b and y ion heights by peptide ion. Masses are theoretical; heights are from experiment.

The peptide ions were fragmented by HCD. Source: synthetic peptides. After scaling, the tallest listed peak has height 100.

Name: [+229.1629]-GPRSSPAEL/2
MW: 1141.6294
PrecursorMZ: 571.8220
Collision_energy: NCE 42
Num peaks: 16
132.102 35 y_1
261.145 9 y_2
287.192 24 b_1
314.192 17 b_4 2+
357.708 33 b_5 2+
406.235 20 b_6 2+
429.234 24 y_4
441.753 62 b_7 2+
506.275 100 b_8 2+
516.266 5 y_5
627.378 5 b_4
714.410 11 b_5
811.462 6 b_6
856.452 20 y_8
882.500 17 b_7
1011.542 11 b_8

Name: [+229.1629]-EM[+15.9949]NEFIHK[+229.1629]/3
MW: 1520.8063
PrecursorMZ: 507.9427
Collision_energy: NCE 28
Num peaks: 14
257.171 90 y_2 2+
313.713 20 y_3 2+
359.213 2 b_1
376.276 43 y_1
387.247 14 y_4 2+
506.248 5 b_2
513.335 100 y_2
573.776 10 b_7 2+
620.291 8 b_3
626.419 18 y_3
749.334 27 b_4
773.487 4 y_4
896.402 26 b_5
1009.486 15 b_6

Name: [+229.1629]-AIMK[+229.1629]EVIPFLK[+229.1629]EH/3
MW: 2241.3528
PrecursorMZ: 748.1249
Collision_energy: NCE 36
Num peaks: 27
156.077 23 y_1
285.119 4 y_2
301.207 14 b_1
378.234 3 y_4 2+
414.291 9 b_2
451.799 6 b_4 2+
500.295 17 y_6 2+
516.320 70 b_5 2+
545.332 6 b_3
556.837 2 y_7 2+
565.854 100 b_6 2+
622.396 77 b_7 2+
642.377 11 y_3
670.922 3 b_8 2+
744.457 9 b_9 2+
755.461 8 y_4
800.999 2 b_10 2+
849.521 2 y_10 2+
915.042 4 y_11 2+
971.584 4 y_12 2+
999.582 60 y_6
1031.632 7 b_5
1112.667 8 y_7
1130.701 11 b_6
1211.735 3 y_8
1243.785 10 b_7
1340.778 3 y_9

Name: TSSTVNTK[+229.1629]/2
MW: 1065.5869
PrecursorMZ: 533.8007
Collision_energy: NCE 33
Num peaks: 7
189.087 17 b_2
376.276 30 y_1
477.323 33 y_2
591.366 100 y_3
690.435 30 y_4
791.482 11 y_5
878.514 7 y_6

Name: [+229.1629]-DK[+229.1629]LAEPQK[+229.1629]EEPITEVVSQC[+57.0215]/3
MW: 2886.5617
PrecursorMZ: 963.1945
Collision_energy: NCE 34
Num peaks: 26
179.048 71 y_1
307.107 19 y_2
345.197 14 b_1
351.731 4 b_2 2+
394.139 25 y_3
408.273 7 b_3 2+
443.792 12 b_4 2+
493.208 6 y_4
508.313 39 b_5 2+
556.839 6 b_6 2+
620.869 4 b_7 2+
702.455 8 b_2
815.539 8 b_3
864.019 35 b_9 2+
886.576 11 b_4
928.540 92 b_10 2+
977.067 25 b_11 2+
1015.619 33 b_5
1033.609 36 b_12 2+
1084.133 19 b_13 2+
1112.672 3 b_6
1148.654 100 b_14 2+
1198.188 43 b_15 2+
1247.722 15 b_16 2+
1291.238 4 b_17 2+
1856.073 1 b_10